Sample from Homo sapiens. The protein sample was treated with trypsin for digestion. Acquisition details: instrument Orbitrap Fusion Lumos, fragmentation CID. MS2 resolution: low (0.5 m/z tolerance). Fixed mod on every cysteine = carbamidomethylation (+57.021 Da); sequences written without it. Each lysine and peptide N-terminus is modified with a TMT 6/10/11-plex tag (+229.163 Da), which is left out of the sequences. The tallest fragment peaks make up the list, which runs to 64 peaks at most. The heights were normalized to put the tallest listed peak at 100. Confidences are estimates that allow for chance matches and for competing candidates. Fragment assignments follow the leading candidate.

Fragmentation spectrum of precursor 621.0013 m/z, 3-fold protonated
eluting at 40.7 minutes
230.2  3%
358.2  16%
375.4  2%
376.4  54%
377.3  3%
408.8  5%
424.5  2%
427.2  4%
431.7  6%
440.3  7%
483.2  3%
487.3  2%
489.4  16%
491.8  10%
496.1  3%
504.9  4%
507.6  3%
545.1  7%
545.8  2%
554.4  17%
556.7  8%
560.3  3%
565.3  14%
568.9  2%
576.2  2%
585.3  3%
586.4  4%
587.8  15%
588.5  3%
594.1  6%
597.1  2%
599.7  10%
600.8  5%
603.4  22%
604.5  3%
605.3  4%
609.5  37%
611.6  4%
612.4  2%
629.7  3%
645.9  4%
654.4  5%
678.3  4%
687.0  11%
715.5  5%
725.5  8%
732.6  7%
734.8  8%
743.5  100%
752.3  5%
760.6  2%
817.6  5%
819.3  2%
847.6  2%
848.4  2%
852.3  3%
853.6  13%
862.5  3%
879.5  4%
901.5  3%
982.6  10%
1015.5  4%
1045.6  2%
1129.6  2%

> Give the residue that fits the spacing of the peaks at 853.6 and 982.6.
A difference of 129.0 is observed; it matches glutamate (E), residue mass 129.0.

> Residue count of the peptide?
12 residues.

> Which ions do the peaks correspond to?
743.5 (b11++), 376.4 (y1), 603.4 (y3), 554.4 (b3), 358.2 (b1 or y1-H2O), 489.4 (y2), 565.3 (b8++), 853.6 (b6), 687.0 (b10++), 982.6 (b7), 491.8 (b7++), 725.5 (b5), 732.6 (y4), 440.3 (y5++), 715.5 (y4-NH3), 654.4 (y9++), 586.4 (y3-NH3), 879.5 (y5), 504.9 (y6++), 604.5 (y3 13C), 377.3 (y1 13C), 568.9 (y7++), 1129.6 (b8)

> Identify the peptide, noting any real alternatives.
QPVGNQEM[+15.9949]ENLK
Confidence: 99%

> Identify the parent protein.
Golgin subfamily A member 3 (GOLGA3, Q08378), residues 1279 to 1290.